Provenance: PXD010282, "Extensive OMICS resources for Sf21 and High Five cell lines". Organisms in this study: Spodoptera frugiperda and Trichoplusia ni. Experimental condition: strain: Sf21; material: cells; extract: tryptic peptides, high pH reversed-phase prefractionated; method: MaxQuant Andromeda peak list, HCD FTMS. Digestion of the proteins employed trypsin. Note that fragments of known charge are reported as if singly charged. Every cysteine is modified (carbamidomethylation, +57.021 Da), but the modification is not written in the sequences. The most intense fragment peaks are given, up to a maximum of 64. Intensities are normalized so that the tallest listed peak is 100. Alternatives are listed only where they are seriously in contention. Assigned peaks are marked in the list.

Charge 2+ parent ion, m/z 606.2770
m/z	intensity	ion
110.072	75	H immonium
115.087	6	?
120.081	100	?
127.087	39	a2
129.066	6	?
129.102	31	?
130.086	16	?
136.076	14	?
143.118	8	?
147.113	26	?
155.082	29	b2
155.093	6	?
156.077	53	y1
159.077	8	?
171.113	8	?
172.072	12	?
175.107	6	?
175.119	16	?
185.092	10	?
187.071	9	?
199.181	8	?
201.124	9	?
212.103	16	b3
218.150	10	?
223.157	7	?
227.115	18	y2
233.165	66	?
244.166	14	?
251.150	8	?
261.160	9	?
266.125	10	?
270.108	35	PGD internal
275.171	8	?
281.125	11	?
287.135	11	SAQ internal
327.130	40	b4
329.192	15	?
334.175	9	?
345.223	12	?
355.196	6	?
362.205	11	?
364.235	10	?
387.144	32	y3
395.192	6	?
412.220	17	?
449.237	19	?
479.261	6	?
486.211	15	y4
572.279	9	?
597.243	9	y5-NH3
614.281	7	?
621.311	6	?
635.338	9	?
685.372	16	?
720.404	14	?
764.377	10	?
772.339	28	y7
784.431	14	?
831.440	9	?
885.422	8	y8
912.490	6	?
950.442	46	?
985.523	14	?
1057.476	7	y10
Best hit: GPGDISAQVCAH 0.99
Modified residues: only the fixed ones
Intensity explained: 37%
Backbone bonds with an ion: 8 of 11
Neutral mass: 1210.539 Da
Residues the ladder does not order: G1-P2, S6-Q8